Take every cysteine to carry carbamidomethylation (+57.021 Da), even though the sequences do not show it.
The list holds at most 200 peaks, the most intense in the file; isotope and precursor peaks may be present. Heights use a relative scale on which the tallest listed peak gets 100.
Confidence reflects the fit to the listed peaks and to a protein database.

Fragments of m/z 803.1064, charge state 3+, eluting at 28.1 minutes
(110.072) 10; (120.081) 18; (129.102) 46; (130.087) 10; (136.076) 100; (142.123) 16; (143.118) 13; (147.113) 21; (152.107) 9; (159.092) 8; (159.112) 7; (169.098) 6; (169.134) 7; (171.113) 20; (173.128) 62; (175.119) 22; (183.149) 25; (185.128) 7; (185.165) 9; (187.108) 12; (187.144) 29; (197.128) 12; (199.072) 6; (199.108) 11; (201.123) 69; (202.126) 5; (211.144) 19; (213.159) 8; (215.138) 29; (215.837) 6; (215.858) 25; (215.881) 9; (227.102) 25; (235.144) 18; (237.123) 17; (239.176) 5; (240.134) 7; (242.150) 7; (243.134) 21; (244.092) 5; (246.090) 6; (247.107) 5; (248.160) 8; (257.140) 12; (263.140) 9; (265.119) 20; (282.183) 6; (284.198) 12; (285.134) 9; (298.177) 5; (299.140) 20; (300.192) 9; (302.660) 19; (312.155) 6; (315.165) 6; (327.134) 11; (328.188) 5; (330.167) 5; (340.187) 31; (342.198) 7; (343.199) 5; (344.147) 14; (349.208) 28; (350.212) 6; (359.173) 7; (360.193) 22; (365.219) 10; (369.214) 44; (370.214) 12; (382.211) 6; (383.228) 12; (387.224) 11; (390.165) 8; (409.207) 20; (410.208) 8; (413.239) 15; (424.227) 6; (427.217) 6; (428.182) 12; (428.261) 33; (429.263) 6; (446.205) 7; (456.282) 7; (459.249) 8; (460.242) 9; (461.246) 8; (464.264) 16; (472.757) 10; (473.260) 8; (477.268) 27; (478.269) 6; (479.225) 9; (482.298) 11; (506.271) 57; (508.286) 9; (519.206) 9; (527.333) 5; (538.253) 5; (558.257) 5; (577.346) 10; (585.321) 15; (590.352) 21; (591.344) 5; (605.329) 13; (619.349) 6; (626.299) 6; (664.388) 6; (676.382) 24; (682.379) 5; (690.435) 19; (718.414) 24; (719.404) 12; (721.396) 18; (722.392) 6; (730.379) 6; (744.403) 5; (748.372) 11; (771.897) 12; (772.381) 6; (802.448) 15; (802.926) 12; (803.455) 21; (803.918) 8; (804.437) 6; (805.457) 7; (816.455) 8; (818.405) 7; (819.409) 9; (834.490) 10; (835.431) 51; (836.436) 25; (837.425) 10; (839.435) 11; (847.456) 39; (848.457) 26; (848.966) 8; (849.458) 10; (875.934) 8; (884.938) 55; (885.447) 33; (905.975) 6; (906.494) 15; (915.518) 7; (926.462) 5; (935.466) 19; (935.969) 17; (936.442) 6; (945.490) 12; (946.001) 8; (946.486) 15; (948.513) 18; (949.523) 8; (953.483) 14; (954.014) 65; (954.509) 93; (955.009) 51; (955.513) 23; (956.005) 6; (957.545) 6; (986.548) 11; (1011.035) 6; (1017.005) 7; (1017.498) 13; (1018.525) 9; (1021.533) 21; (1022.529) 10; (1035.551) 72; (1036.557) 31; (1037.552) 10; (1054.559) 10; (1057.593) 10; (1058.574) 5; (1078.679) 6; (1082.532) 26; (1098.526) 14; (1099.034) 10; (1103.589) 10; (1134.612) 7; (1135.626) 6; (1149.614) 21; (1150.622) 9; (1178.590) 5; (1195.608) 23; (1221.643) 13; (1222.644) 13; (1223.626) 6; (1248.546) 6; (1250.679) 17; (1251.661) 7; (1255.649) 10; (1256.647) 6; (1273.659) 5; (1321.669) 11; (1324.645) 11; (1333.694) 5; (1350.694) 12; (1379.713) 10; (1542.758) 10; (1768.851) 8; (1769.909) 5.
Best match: VYKDVIEPLESVSINMIQTTK
Certainty: strong
Runners-up: none close
Modified residues: none
Chemical formula: C107H179N25O35S
Theoretical neutral mass: 2406.2716 Da
Precursor mass error: +10.7 ppm
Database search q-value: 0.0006
Source protein: PsbP C-terminal domain-containing protein (LOC100840391, A0A0Q3SFS4)
Species: Brachypodium distachyon
Residues whose order the peaks leave open: V1-Y2, K3-V5
Identified fragments:
  129.102 y1-H2O+
  130.087 y1-NH3+
  136.076 Imm-Y
  147.113 y1+
  235.144 a2+
  248.160 y2+
  263.140 b2+
  282.183 internal-VSI-H2O
  300.192 internal-VSI
  312.155 internal-LES-H2O
  315.165 internal-SIN
  328.188 internal-DVI
  330.167 internal-LES
  340.187 internal-IEP
  343.199 internal-KDV
  349.208 y3+
  350.212 y3+ iso1
  359.173 internal-INM
  387.224 internal-SVSI
  424.227 b7++
  427.217 internal-PLES
  446.205 internal-SINM
  456.282 internal-KDVI
  460.242 y4-NH3+
  472.757 b8++
  473.260 b8++ iso1
  477.268 y4+
  478.269 y4+ iso1
  590.352 y5+
  605.329 b5+
  718.414 b6+
  721.396 y6+
  722.392 y6+ iso1
  818.405 y7-NH3+
  835.431 y7+
  836.436 y7+ iso1
  847.456 b7+
  848.457 b7+ iso1
  849.458 b7+ iso2
  948.513 y8+
  949.523 y8+ iso1
  1018.525 y9-NH3+
  1021.533 b18-NH3++
  1035.551 y9+
  1036.557 y9+ iso1
  1037.552 y9+ iso2
  1057.593 b9+
  1134.612 y10+
  1221.643 y11+
  1222.644 y11+ iso1
  1255.649 b11-H2O+
  1256.647 b11-H2O+ iso1
  1273.659 b11+
  1350.694 y12+
Probable co-eluting peptide: LTYYTPEYETKDTDILAAFR, charge 3, m/z 804.07; its peaks: y1+ 175.119, b2+ 215.138, y4+ 464.264, y5+ 577.346, y6+ 690.435, y7+ 805.457, y11+ 1250.679, y12+ 1379.713

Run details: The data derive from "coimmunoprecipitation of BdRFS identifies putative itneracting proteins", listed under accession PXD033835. In terms of species, the sample is from Brachypodium distachyon. Recorded for this sample: material: leaf; health: healthy; extract: co-immunoprecipitation eluate, in-gel trypsin digest. Digestion of the proteins employed trypsin. Acquisition: HCD on Q Exactive HF.